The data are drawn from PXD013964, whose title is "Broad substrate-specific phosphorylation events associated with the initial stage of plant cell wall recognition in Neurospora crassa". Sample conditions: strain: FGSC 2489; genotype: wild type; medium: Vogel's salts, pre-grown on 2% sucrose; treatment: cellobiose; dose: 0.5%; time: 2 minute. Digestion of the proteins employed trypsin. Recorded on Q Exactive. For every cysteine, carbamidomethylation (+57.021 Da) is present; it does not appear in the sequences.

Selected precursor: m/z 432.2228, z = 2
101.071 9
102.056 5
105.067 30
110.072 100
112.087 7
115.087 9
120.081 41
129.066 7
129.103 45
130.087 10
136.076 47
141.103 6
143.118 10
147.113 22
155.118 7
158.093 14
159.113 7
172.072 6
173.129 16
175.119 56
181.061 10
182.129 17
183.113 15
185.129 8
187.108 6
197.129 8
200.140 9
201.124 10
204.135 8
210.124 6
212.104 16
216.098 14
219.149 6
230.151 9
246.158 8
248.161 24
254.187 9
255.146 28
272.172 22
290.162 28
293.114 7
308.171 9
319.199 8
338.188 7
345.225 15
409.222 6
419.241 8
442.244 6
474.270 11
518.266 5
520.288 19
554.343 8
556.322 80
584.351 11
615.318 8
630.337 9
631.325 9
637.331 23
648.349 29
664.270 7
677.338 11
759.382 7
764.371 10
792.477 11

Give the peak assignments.
101.071 -> imm. Q | 112.087 -> imm. R-NH3 | 120.081 -> imm. F | 158.093 -> y1-NH3 | 175.119 -> y1 | 216.098 -> b2 | 255.146 -> y2-NH3 | 272.172 -> y2 | 419.241 -> y3 | 520.288 -> y4 | 630.337 -> y5-H2O | 631.325 -> y5-NH3 | 648.349 -> y5 | 759.382 -> y6-NH3

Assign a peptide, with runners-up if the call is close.
  SQQTFPR, 90%
  VSSGFNPR, 10%

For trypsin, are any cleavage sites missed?
Count: 0.